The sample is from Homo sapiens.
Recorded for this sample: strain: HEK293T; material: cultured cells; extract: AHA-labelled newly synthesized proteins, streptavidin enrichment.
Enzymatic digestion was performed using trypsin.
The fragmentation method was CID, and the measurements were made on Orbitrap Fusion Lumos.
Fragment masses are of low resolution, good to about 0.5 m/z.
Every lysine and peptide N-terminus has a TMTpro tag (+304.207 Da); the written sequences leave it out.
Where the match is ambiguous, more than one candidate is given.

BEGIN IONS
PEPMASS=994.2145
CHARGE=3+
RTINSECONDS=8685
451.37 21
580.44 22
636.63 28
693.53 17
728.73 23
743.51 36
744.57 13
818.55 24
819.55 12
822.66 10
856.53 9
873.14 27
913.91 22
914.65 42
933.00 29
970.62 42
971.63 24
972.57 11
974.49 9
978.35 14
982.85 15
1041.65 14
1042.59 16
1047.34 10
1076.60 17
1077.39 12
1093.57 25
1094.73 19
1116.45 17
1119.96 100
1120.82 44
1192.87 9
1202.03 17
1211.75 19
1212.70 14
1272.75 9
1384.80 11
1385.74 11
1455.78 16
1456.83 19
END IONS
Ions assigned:
y1: 451.37
y2: 580.44
b11++: 728.73
y3: 743.51
y3 isotope: 744.57
b5: 818.55
b5 isotope: 819.55
y4: 856.53
b14++: 913.91
y5: 970.62
y5 isotope: 971.63
y6: 1041.65
b18++: 1119.96
y8: 1211.75
y8 isotope: 1212.70
b10: 1384.80
b10 isotope: 1385.74
b11: 1455.78
Candidates, best first:
1. AAELEPDQLLAWQGLANLYEK (0.99)
PTMs: only the fixed ones | Calculated monoisotopic mass: 2979.6203 Da | Mass error: +0.5 ppm | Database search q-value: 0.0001 | Observed mass: 2979.622 Da | Residues whose order the peaks leave open: A1-E5, P6-L10, W12-Q13